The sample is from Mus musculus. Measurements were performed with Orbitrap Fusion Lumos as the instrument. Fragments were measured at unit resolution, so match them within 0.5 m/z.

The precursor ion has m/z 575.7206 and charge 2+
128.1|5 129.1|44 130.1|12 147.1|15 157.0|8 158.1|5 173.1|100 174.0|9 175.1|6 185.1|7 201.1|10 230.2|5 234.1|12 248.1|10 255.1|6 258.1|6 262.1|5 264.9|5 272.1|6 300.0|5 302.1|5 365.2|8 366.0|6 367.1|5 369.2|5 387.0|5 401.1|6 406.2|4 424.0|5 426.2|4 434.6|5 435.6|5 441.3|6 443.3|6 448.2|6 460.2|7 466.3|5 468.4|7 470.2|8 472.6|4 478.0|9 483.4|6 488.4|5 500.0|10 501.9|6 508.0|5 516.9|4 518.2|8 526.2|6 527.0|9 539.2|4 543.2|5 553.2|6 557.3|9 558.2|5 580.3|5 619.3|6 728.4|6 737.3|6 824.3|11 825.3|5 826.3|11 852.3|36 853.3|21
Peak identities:
| m/z | ion |
|---|---|
| 147.1 | y1 |
| 234.1 | y2 |
| 365.2 | y3 |
| 466.3 | y4 |
| 553.2 | y5 |
| 201.1 | b2 |
| 129.1 | y1-H2O |
| 448.2 | y4-H2O |
| 737.3 | y7-H3PO4 |
| 852.3 | y8-H3PO4 |
| 500.0 | b5-H3PO4 |
| 173.1 | a2 |
| 527.0 | prec-H3PO4 2+ |
| 853.3 | y8-H3PO4 iso1 |
First choice: TVDS[Phospho]DSTMSK
How sure: likely, 80%
Other possibilities: TVDSDS[Phospho]TMSK (long shot, 10%)
Taxon: Mus musculus; Neutral mass: 1149.427 Da